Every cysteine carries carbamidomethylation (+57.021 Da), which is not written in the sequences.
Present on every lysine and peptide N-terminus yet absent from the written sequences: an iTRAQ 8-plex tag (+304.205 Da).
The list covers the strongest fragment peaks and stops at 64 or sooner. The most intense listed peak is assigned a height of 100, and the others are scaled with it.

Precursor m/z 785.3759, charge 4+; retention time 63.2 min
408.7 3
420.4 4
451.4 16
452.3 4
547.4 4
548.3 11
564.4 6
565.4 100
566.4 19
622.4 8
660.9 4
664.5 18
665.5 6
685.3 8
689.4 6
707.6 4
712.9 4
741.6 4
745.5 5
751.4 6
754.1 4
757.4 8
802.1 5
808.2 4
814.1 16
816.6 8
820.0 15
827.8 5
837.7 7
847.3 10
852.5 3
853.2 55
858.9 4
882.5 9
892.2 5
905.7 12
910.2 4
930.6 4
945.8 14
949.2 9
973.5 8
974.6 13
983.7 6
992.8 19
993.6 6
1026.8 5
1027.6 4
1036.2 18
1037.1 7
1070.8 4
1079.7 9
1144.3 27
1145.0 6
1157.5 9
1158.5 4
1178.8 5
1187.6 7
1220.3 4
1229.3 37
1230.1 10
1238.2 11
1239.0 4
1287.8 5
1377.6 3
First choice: DSDFLCDYGFERSSSSESTVNK
Conf.: high
Mods: only the fixed ones | Formula: C119[13C]14H204N34[15N]2O49S | Intensity explained: 56% | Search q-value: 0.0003 | From protein: Sortilin-related VPS10 domain containing receptor 2 (Sorcs2, D3ZW09) | Residues: 708-729 | Observed mass: 3137.474 Da
Annotated peaks:
408.7 3 unassigned
420.4 4 b1
451.4 16 y1
452.3 4 y1 13C
547.4 4 y2-H2O
548.3 11 y2-NH3
564.4 6 unassigned
565.4 100 y2
566.4 19 y2 13C
622.4 8 b3
660.9 4 unassigned
664.5 18 y3
665.5 6 unassigned
685.3 8 unassigned
689.4 6 unassigned
707.6 4 unassigned
712.9 4 unassigned
741.6 4 unassigned
745.5 5 unassigned
751.4 6 b4-H2O
754.1 4 unassigned
757.4 8 unassigned
802.1 5 unassigned
808.2 4 unassigned
814.1 16 unassigned
816.6 8 unassigned
820.0 15 unassigned
827.8 5 unassigned
837.7 7 unassigned
847.3 10 unassigned
852.5 3 y5
853.2 55 unassigned
858.9 4 unassigned
882.5 9 b5
892.2 5 unassigned
905.7 12 b12^2
910.2 4 y14^2
930.6 4 unassigned
945.8 14 unassigned
949.2 9 b13^2
973.5 8 unassigned
974.6 13 unassigned
983.7 6 unassigned
992.8 19 b14^2
993.6 6 unassigned
1026.8 5 unassigned
1027.6 4 unassigned
1036.2 18 b15^2
1037.1 7 unassigned
1070.8 4 unassigned
1079.7 9 b16^2
1144.3 27 b17^2
1145.0 6 unassigned
1157.5 9 b7
1158.5 4 b7 13C
1178.8 5 unassigned
1187.6 7 b18^2
1220.3 4 unassigned
1229.3 37 b19-H2O^2
1230.1 10 unassigned
1238.2 11 b19^2
1239.0 4 unassigned
1287.8 5 b20^2
1377.6 3 b9

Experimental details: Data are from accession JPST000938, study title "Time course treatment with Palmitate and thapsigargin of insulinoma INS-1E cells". Sample origin: Rattus rattus. Sample details: material: INS-1E insulinoma cells; strain: INS-1E. The proteins were cleaved with trypsin. The peptide ions were fragmented by CID; the mass spectrometer was LTQ Orbitrap Velos. Fragment m/z values are accurate only to about 0.5.